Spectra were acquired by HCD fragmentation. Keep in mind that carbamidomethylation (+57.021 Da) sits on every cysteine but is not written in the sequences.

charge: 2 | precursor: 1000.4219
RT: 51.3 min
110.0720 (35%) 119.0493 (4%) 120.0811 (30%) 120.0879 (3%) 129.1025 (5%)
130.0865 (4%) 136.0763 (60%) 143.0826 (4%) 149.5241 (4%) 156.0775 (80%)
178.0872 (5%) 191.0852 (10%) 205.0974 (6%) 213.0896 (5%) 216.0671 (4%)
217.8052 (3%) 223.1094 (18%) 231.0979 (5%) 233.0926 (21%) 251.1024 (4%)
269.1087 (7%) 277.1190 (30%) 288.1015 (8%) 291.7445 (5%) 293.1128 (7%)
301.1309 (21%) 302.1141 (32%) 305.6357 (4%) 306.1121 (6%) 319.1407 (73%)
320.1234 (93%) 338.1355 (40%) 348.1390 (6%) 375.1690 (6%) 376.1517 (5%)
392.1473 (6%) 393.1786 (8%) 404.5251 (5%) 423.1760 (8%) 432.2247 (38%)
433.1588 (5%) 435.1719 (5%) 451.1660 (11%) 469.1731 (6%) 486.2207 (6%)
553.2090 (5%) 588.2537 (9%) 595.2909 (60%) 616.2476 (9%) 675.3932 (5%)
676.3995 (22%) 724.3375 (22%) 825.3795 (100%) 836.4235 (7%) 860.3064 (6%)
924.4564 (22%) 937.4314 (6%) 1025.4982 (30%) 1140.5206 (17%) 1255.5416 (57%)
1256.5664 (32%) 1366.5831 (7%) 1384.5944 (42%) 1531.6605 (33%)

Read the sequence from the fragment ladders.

Given a precursor m/z of 1000.4219 and a charge of 2+, the neutral mass equals 1998.829 Da.

y series, C-terminal end first, starting from the mass of water plus a proton (19.018):
y1 156.0775: +137.0597 = H
y2 319.1407: +163.0632 = Y
y3 432.2247: +113.0840 = L/I
y4 595.2909: +163.0662 = Y
y5 724.3375: +129.0466 = E
y6 825.3795: +101.0420 = T
y7 924.4564: +99.0769 = V
y8 1025.4982: +101.0418 = T
y9 1140.5206: +115.0224 = D
y10 1255.5416: +115.0210 = D
y11 1384.5944: +129.0528 = E
y12 1531.6605: +147.0661 = F
Gap between the last y ion and the whole peptide (MH+): 468.18 = an unassigned stretch

Beginning at a proton (1.007), read the b ions from the N-terminus:
b2 251.1024: +250.0951 = a gap that fits S + Y (order open)
b3 338.1355: +87.0331 = S
b4 469.1731: +131.0376 = M
b5 616.2476: +147.0745 = F
b7 860.3064: +244.0588 = a gap that fits D + E (order open)

These singly charged ions give only part of the sequence: <250.0951>SMFEDDTVTEYLYH. Each L may be isoleucine.

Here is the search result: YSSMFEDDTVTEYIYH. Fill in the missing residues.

YS weighs 250.095, for the gap of 250.0951.
Its calculated mass is 1998.819 Da, and the precursor gives 1998.829.

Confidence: 0.99
Peak assignments:
110.0720  imm. H
120.0811  imm. F
136.0763  imm. Y
156.0775  y(1)
213.0896  int TE-18
223.1094  a(2)
231.0979  int TE
233.0926  b(2)-18
251.1024  b(2)
277.1190  int FE
288.1015  int SSM-18
293.1128  int EY
301.1309  y(2)-18
306.1121  int SSM
319.1407  y(2)
320.1234  b(3)-18
338.1355  b(3)
392.1473  int FED
432.2247  y(3)
451.1660  b(4)-18
469.1731  b(4)
588.2537  a(5)
595.2909  y(4)
616.2476  b(5)
724.3375  y(5)
825.3795  y(6)
860.3064  b(7)
924.4564  y(7)
1025.4982  y(8)
1140.5206  y(9)
1255.5416  y(10)
1366.5831  y(11)-18
1384.5944  y(11)
1531.6605  y(12)